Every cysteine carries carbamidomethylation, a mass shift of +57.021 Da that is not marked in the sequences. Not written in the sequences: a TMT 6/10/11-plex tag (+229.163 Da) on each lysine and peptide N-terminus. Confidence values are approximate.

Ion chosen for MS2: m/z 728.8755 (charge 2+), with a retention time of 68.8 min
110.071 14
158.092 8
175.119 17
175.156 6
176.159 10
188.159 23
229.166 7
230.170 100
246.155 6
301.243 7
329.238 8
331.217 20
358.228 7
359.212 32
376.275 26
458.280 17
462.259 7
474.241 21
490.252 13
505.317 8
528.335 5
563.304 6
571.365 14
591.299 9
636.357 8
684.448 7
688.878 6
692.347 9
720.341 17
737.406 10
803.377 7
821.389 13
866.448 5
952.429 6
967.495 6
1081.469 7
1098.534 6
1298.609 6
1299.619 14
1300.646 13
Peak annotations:
376.275	y1
505.317	y2
636.357	y3
737.406	y4
866.448	y5
967.495	y6
1098.534	y7
359.212	b1
490.252	b2
591.299	b3
720.341	b4
821.389	b5
952.429	b6
1081.469	b7
803.377	b5-H2O
331.217	a1
462.259	a2
563.304	a3
692.347	a4
230.170	tag ion
Interpretation: EMTETMEK
Posterior probability: 99%
Mods: only the fixed ones
Calculated mass: 1455.7355 Da
Precursor mass error: +0.7 ppm
Intensity explained: 60%
Bonds covered: 7 of 7
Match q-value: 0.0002
Protein's organism: Homo sapiens
Measured neutral mass: 1455.736 Da

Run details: The sample originates from Homo sapiens. Conditions of this sample: strain: KKU-213; material: biliary tract cancer cells; extract: whole proteome. Proteins were proteolysed with trypsin. For these measurements the instrument was Q Exactive.